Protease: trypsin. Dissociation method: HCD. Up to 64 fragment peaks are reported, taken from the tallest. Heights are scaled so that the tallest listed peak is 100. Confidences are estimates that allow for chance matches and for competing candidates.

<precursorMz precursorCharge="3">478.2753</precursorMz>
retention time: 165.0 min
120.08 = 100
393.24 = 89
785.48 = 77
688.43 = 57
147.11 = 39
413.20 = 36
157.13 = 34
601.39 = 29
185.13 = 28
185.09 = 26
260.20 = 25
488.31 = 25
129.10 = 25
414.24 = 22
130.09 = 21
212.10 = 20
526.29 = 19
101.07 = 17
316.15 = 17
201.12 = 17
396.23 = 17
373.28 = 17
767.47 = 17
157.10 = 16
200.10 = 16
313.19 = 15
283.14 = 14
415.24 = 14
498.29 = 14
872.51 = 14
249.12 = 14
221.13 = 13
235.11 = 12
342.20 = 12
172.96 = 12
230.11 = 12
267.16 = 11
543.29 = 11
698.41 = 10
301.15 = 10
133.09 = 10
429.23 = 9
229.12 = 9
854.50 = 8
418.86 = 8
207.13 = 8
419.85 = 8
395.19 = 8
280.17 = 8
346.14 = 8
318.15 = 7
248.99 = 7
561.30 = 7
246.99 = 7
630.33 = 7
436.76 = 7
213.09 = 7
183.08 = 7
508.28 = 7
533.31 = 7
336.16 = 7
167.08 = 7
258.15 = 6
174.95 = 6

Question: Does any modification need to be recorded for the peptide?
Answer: No, there is none to report.

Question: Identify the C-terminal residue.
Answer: K, lysine.

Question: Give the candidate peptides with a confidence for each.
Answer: LAQTFSPSIDILK
Assignment confidence: 0.99

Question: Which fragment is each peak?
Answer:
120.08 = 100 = imm. F
393.24 = 89 = y7++
785.48 = 77 = y7
688.43 = 57 = y6
147.11 = 39 = y1
413.20 = 36 = internal-PSID
157.13 = 34 = a2
601.39 = 29 = y5
185.13 = 28 = b2
185.09 = 26 = internal-SP
260.20 = 25 = y2
488.31 = 25 = y4
129.10 = 25 = y1-H2O
414.24 = 22 = b4
130.09 = 21 = y1-NH3
212.10 = 20 = internal-QT-H2O
526.29 = 19 = internal-PSIDI
101.07 = 17 = imm. Q
316.15 = 17 = internal-SID
201.12 = 17 = internal-SI
396.23 = 17 = b4-H2O
373.28 = 17 = y3
767.47 = 17 = y7-H2O
157.10 = 16 = internal-SP-CO
200.10 = 16 = internal-AQ
313.19 = 15 = b3
283.14 = 14 = internal-AQT-H2O
415.24 = 14 = ?
498.29 = 14 = ?
872.51 = 14 = y8
249.12 = 14 = internal-TF
221.13 = 13 = internal-TF-CO
235.11 = 12 = internal-FS
342.20 = 12 = internal-IDI
172.96 = 12 = ?
230.11 = 12 = internal-QT
267.16 = 11 = ?
543.29 = 11 = b5-H2O
698.41 = 10 = ?
301.15 = 10 = internal-AQT
133.09 = 10 = ?
429.23 = 9 = internal-SIDI
229.12 = 9 = internal-ID
854.50 = 8 = y8-H2O
418.86 = 8 = ?
207.13 = 8 = ?
419.85 = 8 = ?
395.19 = 8 = ?
280.17 = 8 = ?
346.14 = 8 = ?
318.15 = 7 = internal-TFS-H2O
248.99 = 7 = ?
561.30 = 7 = b5
246.99 = 7 = ?
630.33 = 7 = b6-H2O
436.76 = 7 = y8++
213.09 = 7 = ?
183.08 = 7 = ?
508.28 = 7 = ?
533.31 = 7 = a5
336.16 = 7 = internal-TFS
167.08 = 7 = internal-SP-H2O
258.15 = 6 = ?
174.95 = 6 = ?

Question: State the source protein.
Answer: Threonine synthase-like 1 (THNSL1, Q8IYQ7), residues 556 to 568.

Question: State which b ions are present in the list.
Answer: b2, b3, b4 and b5.

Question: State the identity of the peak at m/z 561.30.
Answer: Ion b5 is the peak at m/z 561.30: the first 5 residues (LAQTF), charge 1+.

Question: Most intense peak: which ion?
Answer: The identity of the m/z 120.08 peak is imm. F: the immonium ion of phenylalanine.